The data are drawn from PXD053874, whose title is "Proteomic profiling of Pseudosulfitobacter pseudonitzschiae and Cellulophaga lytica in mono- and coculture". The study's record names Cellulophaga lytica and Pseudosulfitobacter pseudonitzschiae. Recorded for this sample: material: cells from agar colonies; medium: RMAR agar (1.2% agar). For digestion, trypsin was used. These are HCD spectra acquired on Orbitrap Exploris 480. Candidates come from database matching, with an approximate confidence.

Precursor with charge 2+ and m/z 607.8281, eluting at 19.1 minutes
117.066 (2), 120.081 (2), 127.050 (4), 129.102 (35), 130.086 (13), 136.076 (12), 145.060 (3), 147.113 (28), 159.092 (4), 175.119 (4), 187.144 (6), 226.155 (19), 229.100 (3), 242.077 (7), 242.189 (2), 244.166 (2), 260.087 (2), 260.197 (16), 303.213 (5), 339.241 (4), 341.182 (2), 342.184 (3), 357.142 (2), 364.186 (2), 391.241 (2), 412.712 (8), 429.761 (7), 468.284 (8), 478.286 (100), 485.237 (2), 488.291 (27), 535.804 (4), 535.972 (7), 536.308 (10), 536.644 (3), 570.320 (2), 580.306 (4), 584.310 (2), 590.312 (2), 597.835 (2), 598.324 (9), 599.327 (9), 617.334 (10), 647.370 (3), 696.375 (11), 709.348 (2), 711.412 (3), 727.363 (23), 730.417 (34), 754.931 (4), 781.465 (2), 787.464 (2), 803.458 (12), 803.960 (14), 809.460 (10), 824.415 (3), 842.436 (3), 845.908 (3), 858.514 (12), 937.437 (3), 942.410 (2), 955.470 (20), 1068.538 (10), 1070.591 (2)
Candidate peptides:
- GSDPKIEPMLK (very strong, 99%)
PTMs: none
Theoretical neutral mass: 1213.6377 Da
Intensity explained: 76%
Bond coverage: 9 of 10
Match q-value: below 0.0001
Protein match: Dipeptidyl carboxypeptidase (Celly_2846, F0RBL3)
Protein positions: 692-702
Precursor neutral mass: 1213.642 Da
Peak assignments: 117.066 (a2), 127.050 (b2-H2O), 129.102 (y1-H2O), 130.086 (y1-NH3), 145.060 (b2), 147.113 (y1), 226.155 (internal PK), 229.100 (internal PM), 242.077 (b3-H2O), 242.189 (y2-H2O), 260.087 (b3), 260.197 (y2), 339.241 (internal PKI), 341.182 (internal DPK), 342.184 (internal PML), 357.142 (b4), 364.186 (b7++), 391.241 (y3), 412.712 (b8++), 429.761 (y7++), 468.284 (internal PKIE), 478.286 (y8++), 485.237 (b5), 488.291 (y4), 535.804 (y9++), 580.306 (b6-H2O), 598.324 (b6), 599.327 (y5-H2O), 617.334 (y5), 696.375 (internal PKIEPM), 709.348 (b7-H2O), 727.363 (b7), 730.417 (y6), 824.415 (b8), 858.514 (y7), 937.437 (b9-H2O), 1068.538 (b10), 1070.591 (y9)